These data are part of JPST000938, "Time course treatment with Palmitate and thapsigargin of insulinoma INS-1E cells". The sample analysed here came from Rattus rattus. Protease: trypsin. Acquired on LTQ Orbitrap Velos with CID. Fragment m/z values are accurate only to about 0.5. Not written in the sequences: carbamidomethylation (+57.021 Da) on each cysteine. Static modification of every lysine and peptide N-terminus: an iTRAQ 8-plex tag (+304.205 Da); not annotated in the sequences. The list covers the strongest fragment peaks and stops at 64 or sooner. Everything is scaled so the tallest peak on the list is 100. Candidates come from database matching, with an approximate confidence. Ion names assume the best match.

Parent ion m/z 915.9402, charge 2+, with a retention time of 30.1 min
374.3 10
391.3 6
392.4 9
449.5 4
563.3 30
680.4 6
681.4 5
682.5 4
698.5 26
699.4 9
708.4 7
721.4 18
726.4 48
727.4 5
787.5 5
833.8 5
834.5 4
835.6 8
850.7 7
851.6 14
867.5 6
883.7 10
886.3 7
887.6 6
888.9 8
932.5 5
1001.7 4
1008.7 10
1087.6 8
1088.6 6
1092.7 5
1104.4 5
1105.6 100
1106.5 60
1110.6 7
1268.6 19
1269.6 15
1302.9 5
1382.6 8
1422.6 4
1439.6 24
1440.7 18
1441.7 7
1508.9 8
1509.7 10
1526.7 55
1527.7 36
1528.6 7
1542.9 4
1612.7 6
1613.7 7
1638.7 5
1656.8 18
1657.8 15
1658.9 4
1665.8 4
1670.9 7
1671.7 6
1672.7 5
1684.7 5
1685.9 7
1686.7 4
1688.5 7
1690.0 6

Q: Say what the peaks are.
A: {"391.3": "y3 +TDR", "721.4": "y6 +SNE", "834.5": "y7 +L", "1105.6": "y10 +PSS", "1268.6": "y11 +Y", "1382.6": "y12 +N", "1439.6": "y13 +G", "392.4": "b1 +S", "563.3": "b3 +GN", "726.4": "b4 +Y", "1110.6": "b8", "1656.8": "b13", "1087.6": "y10-H2O", "708.4": "b4-H2O", "1638.7": "b13-H2O", "698.5": "a4", "727.4": "b4 isotope", "1106.5": "y10 isotope", "1269.6": "y11 isotope", "1657.8": "b13 isotope"}

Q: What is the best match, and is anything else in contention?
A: SGNYPSSLSNETDR (0.99)

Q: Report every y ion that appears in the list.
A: y3, y6, y7, y10, y11, y12 and y13.

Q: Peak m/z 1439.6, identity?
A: m/z 1439.6, ion y13, the last 13 residues (GNYPSSLSNETDR), charge 1+.

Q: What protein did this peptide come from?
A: LanC like glutathione S-transferase 2 (Lancl2, A0ABK0LJ32, Rattus norvegicus), residues 367 to 380 (shared; other genes: 1).